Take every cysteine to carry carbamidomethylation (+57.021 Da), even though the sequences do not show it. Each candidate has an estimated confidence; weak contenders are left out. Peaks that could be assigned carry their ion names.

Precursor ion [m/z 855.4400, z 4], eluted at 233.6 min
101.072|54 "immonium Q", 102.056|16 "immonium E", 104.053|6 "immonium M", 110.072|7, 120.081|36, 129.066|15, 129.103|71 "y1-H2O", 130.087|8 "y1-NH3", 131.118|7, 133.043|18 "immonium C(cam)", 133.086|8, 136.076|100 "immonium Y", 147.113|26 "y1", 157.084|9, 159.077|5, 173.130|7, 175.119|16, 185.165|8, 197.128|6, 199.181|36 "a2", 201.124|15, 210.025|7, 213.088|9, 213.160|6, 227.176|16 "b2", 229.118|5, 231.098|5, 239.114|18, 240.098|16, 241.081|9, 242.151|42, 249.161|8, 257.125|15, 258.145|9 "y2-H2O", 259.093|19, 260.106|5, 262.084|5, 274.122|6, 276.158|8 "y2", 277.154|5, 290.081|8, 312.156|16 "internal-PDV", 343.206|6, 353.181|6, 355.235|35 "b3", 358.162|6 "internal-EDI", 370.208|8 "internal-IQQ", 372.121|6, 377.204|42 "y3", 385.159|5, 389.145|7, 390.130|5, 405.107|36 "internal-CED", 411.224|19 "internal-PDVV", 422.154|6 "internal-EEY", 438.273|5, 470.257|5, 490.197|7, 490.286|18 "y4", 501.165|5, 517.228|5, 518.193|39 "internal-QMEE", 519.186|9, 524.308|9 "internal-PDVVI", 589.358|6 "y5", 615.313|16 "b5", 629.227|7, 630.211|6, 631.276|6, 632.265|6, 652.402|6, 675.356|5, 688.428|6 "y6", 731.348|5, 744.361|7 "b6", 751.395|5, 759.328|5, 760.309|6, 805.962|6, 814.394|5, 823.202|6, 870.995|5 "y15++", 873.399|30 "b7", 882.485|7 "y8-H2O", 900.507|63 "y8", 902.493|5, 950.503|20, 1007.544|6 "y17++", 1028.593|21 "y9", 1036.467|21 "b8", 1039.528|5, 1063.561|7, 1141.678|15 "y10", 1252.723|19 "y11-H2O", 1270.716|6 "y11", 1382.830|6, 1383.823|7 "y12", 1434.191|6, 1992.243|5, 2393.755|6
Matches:
1. ILQMEEEYIQQLCEDIIQ[+0.9840]LKPDVVITEK - weak
2. ILQMEEEYIQ[+0.9840]QLCEDIIQLKPDVVITEK - very weak
3. ILQMEEEYIQQ[+0.9840]LCEDIIQLKPDVVITEK - very weak
4. ILQMEEEYIQQLCEDIIQLKPDVVITEK via the M+1 peak - very weak
Measured neutral mass: 3417.731 Da

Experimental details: Organism: Homo sapiens. Experimental condition: material: peripheral blood mononuclear cells; treatment: untreated control; extract: cytoplasmic proteins; method: LC-MS/MS, Q Exactive. Digestion protease: trypsin. Peptides were fragmented with HCD.